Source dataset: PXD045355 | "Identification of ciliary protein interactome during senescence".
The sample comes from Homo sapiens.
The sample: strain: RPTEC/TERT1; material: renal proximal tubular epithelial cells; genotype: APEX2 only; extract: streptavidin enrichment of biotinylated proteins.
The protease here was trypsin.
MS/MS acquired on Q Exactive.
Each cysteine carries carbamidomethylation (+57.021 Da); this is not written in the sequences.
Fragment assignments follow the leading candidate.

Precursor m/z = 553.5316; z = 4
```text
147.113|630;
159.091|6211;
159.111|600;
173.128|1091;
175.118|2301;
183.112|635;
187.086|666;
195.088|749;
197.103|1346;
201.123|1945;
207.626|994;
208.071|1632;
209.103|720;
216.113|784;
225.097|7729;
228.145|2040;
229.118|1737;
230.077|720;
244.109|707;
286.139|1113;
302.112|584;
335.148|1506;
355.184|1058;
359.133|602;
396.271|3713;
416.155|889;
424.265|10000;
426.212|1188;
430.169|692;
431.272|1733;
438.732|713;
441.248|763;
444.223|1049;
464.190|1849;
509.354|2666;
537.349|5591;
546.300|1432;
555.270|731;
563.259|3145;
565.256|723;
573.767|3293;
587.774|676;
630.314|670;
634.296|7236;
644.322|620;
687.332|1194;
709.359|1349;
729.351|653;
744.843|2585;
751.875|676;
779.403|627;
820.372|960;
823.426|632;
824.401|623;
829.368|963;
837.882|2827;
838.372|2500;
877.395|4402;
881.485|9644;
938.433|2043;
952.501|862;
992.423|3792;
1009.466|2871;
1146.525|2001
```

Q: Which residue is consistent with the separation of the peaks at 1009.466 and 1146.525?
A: gap=137.059; residue=histidine (H); residue mass=137.059

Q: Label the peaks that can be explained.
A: 175.12: y1 +R | 431.27: y3 +QK | 546.30: y4 +D | 709.36: y5 +Y | 355.18: y5 2+ | 938.43: y7 +ND | 1009.47: y8 +A | 1146.53: y9 +H | 573.77: y9 2+ | 630.31: y10 2+ +I | 687.33: y11 2+ +N | 744.84: y12 2+ +D | 837.88: y13 2+ +W | 228.15: b2 +RA | 424.27: b4 +PV | 537.35: b5 +I | 952.50: b8 +WDN | 751.88: b13 2+ | 207.63: y3-NH3 2+ | 565.26: y9-NH3 2+ | 829.37: y13-NH3 2+ | 396.27: a4 | 509.35: a5 | 209.10: internal-HA | 230.08: internal-DN | 302.11: internal-WD | 416.16: internal-WDN | 159.09: Imm-W

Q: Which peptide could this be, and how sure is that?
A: RAPVIWDNIHANDYDQKR [99%]

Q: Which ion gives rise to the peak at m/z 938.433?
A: m/z 938.433 is y7: the last 7 residues (NDYDQKR), charge 1+.